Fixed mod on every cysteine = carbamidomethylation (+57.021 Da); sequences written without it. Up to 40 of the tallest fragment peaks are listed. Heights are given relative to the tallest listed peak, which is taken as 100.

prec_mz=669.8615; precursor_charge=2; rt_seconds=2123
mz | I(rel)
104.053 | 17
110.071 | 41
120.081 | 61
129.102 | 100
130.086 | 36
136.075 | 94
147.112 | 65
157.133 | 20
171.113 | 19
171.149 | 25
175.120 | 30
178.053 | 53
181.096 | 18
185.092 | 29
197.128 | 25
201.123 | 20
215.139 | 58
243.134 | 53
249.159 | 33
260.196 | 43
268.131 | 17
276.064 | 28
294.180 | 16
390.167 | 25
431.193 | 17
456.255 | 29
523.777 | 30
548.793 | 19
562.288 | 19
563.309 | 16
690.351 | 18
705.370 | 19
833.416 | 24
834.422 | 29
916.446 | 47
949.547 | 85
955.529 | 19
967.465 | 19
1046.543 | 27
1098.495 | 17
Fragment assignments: 147.112 is y1 +K; 260.196 is y2 +I; 949.547 is y9; 548.793 is y10^2 +M[Oxidation]; 243.134 is b2 +LE; 390.167 is b3 +M[Oxidation]; 129.102 is y1-H2O; 130.086 is y1-NH3; 215.139 is a2; 104.053 is Imm-M; 110.071 is Imm-H
Suggested sequence: LEM[Oxidation]PAGVHIDIK
Probability: 0.90
Chemical formula: C59H99N15O18S | Calculated monoisotopic mass: 1337.7013 Da | Backbone bonds with an ion: 4 of 11

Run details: The proteins underwent trypsin digestion.